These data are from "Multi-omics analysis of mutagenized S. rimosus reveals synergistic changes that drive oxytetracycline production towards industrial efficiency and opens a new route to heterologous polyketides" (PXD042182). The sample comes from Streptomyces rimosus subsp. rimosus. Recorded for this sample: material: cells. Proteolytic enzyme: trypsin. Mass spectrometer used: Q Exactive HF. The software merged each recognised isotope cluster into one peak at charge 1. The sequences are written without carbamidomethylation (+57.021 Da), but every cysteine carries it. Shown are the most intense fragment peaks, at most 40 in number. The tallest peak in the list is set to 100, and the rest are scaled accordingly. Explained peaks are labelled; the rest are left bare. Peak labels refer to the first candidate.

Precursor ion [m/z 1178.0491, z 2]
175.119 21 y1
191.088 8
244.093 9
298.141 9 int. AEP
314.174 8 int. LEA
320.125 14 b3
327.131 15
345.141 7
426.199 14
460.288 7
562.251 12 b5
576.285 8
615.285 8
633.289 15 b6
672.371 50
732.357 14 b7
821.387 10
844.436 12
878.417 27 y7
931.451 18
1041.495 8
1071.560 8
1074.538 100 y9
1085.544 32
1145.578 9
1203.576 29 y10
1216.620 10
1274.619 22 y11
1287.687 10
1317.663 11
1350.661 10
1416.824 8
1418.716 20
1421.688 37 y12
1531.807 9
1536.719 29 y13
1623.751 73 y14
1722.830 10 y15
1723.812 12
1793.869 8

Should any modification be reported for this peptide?
The answer is no.

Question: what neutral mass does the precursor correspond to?
The m/z less the proton mass (1.00728), all multiplied by 2, is 2354.084 Da.

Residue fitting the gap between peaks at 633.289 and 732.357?
The spacing of 99.068 matches valine (V), whose residue mass is 99.068.

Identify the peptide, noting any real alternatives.
  DGFLEAVSDFAEPVGPSFWER, probability 0.99

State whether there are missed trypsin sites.
None present.

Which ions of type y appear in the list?
y1, y7, y9, y10, y11, y12, y13, y14 and y15.

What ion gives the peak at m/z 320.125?
That peak, m/z 320.125, is b3: the first 3 residues (DGF), charge 1+.